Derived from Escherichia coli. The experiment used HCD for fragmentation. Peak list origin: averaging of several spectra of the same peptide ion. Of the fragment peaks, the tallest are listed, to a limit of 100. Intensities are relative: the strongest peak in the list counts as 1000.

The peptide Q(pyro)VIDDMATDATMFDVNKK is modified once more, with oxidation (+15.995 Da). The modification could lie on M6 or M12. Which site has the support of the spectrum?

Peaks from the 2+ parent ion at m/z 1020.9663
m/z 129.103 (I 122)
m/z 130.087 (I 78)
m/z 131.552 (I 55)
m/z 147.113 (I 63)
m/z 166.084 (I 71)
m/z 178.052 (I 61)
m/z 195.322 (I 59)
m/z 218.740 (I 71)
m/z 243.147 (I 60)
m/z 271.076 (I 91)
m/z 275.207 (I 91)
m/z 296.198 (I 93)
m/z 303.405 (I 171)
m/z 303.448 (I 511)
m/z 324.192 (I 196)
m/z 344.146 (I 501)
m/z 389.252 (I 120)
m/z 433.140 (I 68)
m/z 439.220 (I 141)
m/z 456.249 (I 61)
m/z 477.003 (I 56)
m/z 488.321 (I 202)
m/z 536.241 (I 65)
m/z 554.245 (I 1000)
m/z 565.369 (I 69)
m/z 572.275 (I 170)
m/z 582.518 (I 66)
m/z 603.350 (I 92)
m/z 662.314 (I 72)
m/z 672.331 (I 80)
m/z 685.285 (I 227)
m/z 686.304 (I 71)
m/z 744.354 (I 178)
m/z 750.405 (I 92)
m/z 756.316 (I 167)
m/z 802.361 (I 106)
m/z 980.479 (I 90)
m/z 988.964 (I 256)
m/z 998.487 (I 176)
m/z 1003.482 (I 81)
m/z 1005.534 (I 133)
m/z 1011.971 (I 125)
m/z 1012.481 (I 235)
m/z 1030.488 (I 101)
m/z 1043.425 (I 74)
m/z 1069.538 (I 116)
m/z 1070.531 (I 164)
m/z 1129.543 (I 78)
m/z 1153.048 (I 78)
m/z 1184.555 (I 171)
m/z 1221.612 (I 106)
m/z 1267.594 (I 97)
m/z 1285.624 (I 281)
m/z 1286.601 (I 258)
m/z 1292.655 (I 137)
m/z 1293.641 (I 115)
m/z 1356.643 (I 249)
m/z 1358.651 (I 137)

A modification at M12 accounts for b6 at 685.285, y11 at 1285.624 and y12 at 1356.643, whereas one at M6 does not. Site = M12; peptide = Q(pyro)VIDDMATDATM(ox)FDVNKK.

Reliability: 99%
Fragment assignments:
554.245	b5
344.146	int IDD
1285.624	y11
988.964	p-CH4SO 2+
1356.643	y12
1012.481	p-H2O 2+ M+1
685.285	b6
488.321	y4
324.192	b3
744.354	y13 2+
998.487	y8
1184.555	y10
756.316	b7
439.220	b4
1292.655	y12-CH4SO
1005.534	y9-CH4SO
1011.971	p-H2O 2+
129.103	y1-H2O
389.252	y3
1069.538	y9
1293.641	y12-CH4SO M+1
1221.612	y11-CH4SO
1267.594	y11-H2O
296.198	a3
750.405	y6
603.350	y5
275.207	y2
980.479	y8-H2O
130.087	y1-NH3
1043.425	b10
433.140	int DDMA
536.241	b5-H2O
147.113	y1
243.147	int NK